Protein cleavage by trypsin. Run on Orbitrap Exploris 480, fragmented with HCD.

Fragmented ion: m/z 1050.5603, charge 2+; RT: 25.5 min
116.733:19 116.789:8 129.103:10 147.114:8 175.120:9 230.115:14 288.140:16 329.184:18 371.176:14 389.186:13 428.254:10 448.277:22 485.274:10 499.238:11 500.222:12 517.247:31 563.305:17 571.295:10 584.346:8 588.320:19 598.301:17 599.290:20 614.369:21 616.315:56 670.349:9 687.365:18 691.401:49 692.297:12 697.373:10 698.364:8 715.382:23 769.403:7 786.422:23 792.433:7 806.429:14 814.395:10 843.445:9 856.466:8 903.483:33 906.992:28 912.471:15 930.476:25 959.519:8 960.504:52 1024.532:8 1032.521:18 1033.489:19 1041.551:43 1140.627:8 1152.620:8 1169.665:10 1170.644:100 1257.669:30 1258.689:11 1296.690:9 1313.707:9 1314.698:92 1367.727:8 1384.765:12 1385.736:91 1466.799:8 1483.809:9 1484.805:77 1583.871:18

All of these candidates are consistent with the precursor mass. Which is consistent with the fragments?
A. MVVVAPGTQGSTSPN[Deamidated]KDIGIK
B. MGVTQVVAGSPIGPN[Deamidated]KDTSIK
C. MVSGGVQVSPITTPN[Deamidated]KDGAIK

MGVTQVVAGSPIGPN[Deamidated]KDTSIK, candidate B.

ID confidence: secure
Peak assignments: y1 at 147.11 | y4 at 448.28 | y5 at 563.31 | y6 at 691.40 | y7 at 806.43 | y8 at 903.48 | y9 at 960.50 | y11 at 1170.64 | y12 at 1257.67 | y13 at 1314.70 | y14 at 1385.74 | y15 at 1484.81 | y16 at 1583.87 | y16²⁺ at 792.43 | y17²⁺ at 856.47 | y18²⁺ at 906.99 | b3 at 288.14 | b4 at 389.19 | b5 at 517.25 | b6 at 616.32 | b7 at 715.38 | b8 at 786.42 | b9 at 843.45 | b10 at 930.48 | b12 at 1140.63 | b16²⁺ at 769.40 | y1-H2O at 129.10 | y11-H2O at 1152.62 | y13-H2O at 1296.69 | y14-H2O at 1367.73 | y15-H2O at 1466.80 | b4-H2O at 371.18 | b5-H2O at 499.24 | b5-NH3 at 500.22 | b6-H2O at 598.30 | b6-NH3 at 599.29 | b7-H2O at 697.37 | b7-NH3 at 698.36 | b10-H2O at 912.47 | a6 at 588.32 | prec-H2O²⁺ at 1041.55 | int. TQ at 230.12 | int. VTQ at 329.18 | int. VTQV at 428.25